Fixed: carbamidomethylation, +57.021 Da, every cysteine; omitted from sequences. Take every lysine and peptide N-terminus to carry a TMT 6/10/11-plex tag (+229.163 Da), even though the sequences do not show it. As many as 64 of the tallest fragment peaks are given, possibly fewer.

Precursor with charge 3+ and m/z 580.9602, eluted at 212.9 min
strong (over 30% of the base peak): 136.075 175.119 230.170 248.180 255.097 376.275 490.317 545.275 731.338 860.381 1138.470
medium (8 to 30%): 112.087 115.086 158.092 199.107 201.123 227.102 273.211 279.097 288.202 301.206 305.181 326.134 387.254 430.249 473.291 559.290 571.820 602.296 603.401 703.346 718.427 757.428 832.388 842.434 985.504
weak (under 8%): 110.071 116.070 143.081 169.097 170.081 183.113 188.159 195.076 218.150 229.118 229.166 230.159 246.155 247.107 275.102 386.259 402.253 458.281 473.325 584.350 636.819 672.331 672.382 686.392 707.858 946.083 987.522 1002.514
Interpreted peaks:
mz,ion
376.275,y1
490.317,y2
603.401,y3
718.427,y4
301.206,b1
430.249,b2
545.275,b3
602.296,b4
731.338,b5
860.381,b6
1138.470,b8
473.291,y2-NH3
273.211,a1
402.253,a2
703.346,a5
832.388,a6
201.123,internal DI-CO
229.118,internal DI
279.097,internal YD
136.075,imm Y
230.170,whole tag
Putative IDs: {"AEDGEEYDINK": "99%"}
PTMs: only the fixed ones
Chemical formula: C69[13C]8H119N15[15N]2O28
Precursor mass error: -1.8 ppm
Cleavages seen: 10 of 10
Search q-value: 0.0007
Source protein: Uncharacterized protein (CHLRE_06g278700v5, A0A2K3DPG6)
Taxon: Chlamydomonas reinhardtii
Order not shown by the fragments: none

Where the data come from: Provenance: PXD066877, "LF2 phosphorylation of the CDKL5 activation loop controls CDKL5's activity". The sample material stems from Chlamydomonas reinhardtii. The study asks how the kinase CDKL5 (LF5) is activated by LF2 and how its loss changes cilia in Chlamydomonas. Purified flagella from wild type and lf5 mutant cells, along with CDKL5 mutant and rescued strains, were compared by TMT-labelled proteomics and phosphoproteomics. Each run holds a TMT mix of several strains. Conditions of this sample: method: TMT 6-plex, Q Exactive Plus. For digestion, trypsin was used. Spectra were acquired by HCD fragmentation.